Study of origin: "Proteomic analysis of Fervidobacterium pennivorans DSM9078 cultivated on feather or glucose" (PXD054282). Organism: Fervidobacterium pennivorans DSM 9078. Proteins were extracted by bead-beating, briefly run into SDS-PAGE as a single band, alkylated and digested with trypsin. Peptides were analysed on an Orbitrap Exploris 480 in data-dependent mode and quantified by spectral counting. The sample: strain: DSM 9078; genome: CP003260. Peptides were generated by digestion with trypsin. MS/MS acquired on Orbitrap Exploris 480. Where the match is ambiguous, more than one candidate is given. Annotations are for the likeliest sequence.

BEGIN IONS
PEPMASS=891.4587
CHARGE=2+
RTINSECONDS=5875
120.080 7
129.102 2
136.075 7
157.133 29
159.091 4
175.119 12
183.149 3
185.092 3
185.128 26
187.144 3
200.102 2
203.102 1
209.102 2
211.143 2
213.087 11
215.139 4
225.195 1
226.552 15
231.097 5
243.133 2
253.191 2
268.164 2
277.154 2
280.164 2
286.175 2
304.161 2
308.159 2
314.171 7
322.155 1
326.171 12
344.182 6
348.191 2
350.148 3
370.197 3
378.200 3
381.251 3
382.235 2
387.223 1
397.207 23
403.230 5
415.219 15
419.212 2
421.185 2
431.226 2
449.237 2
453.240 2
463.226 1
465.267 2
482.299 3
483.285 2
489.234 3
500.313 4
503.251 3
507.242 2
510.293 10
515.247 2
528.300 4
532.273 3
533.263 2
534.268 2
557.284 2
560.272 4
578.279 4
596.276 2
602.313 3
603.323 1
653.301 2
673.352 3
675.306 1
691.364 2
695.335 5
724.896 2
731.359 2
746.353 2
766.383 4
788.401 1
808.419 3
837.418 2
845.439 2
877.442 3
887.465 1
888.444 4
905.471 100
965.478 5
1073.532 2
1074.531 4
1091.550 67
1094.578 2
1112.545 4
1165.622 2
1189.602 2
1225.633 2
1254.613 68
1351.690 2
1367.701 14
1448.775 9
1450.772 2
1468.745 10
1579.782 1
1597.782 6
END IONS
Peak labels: 905.47 y7; 1254.61 y9; 1091.55 y8; 157.13 a2; 185.13 b2; 397.21 b4-H2O; 415.22 b4; 1367.70 y10; 326.17 IET-H2O internal; 175.12 y1; 213.09 ET-H2O internal; 1468.75 y11; 510.29 b5-H2O; 314.17 b3; 136.08 Imm-Y; 344.18 IET internal; 1597.78 y12; 231.10 ET internal; 403.23 y3; 695.34 y5; 888.44 y7-NH3; 215.14 TL internal; 528.30 b5; 159.09 Imm-W; 1074.53 y8-NH3; 532.27 y4; 808.42 y6; 503.25 PLYE internal; 378.20 TLY internal; 673.35 b6-H2O; 187.14 TL-CO internal; 877.44 b7; 350.15 YW internal; 183.15 PL-CO internal; 1073.53 y8-H2O; 691.36 b6; 243.13 IE internal; 286.18 a3; 515.25 y4-NH3; 304.16 y2; 211.14 PL internal; 507.24 ETLY internal; 277.15 LY internal; 453.24 y7²⁺; 731.36 PLYEVE internal; 203.10 ET-CO internal; 387.22 a4; 1579.78 y12-H2O; 887.47 y7-H2O; 322.16 YW-CO internal
Rank 1: AIETLYWPLYEVER
Reliability: 99%
Mods: none
Monoisotopic mass: 1780.9036 Da
Error: -0.4 ppm
Intensity explained: 79%
Backbone bonds with an ion: 12 of 13
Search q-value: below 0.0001
Observed mass: 1780.903 Da
Residues whose order the peaks leave open: A1-I2